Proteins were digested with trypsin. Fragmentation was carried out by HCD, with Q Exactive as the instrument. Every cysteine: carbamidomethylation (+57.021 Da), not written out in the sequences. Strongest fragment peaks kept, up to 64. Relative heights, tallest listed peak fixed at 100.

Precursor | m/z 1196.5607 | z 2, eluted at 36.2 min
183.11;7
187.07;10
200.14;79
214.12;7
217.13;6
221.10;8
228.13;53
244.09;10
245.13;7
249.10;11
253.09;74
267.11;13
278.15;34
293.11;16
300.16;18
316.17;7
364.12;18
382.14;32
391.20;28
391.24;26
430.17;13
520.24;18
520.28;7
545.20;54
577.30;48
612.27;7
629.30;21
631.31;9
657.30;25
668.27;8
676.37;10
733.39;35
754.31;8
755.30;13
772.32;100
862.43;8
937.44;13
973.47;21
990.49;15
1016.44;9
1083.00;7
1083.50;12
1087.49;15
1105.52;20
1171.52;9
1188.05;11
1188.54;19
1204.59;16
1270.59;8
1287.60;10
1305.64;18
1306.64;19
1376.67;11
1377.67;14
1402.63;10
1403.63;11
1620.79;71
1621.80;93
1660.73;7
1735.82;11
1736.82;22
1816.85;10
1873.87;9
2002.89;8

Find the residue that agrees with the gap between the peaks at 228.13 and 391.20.
Gap 163.07: tyrosine (Y), residue mass 163.06.

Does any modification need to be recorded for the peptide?
Negative.

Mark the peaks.
278.15	y2 +MK
391.24	y3 +L
520.28	y4 +E
577.30	y5 +G
676.37	y6 +V
733.39	y7 +G
862.43	y8 +E
990.49	y9 +Q
1105.52	y10 +D
1204.59	y11 +V
1305.64	y12 +T
1376.67	y13 +A
1620.79	y15 +PF
1735.82	y16 +D
1083.00	y19²⁺ +YEH
228.13	b2 +NI
391.20	b3 +Y
520.24	b4 +E
657.30	b5 +H
772.32	b6 +D
1016.44	b8 +PF
1087.49	b9 +A
1287.60	b11 +TV
1402.63	b12 +D
973.47	y9-NH3
754.31	b6-H2O
755.30	b6-NH3
200.14	a2
629.30	a5
1188.05	parent-NH3²⁺
187.07	EG internal
214.12	GVG internal
217.13	PF-CO internal
244.09	DQ internal
245.13	PF internal
249.10	EH-H2O internal
253.09	HD internal
267.11	EH internal
293.11	YE internal
300.16	GEL internal
316.17	PFA internal
364.12	EHD-H2O internal
382.14	EHD internal
430.17	YEH internal
545.20	YEHD internal
631.31	PFATVD internal
1083.50	y19²⁺ iso1
1188.54	parent-NH3²⁺ iso1
1306.64	y12 iso1
1377.67	y13 iso1
1403.63	b12 iso1
1621.80	y15 iso1
1736.82	y16 iso1

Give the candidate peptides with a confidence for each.
NIYEHDPFATVDQEGVGELMK
Match confidence: near certain, 99%

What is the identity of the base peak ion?
At m/z 772.32: b6, corresponding to the first 6 residues (NIYEHD), charge 1+.

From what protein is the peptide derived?
Pyruvate, phosphate dikinase (ppdK, A0AAW4MWJ0, Catenibacterium mitsuokai), residues 794 to 814; number of other genes with the same peptide: 1.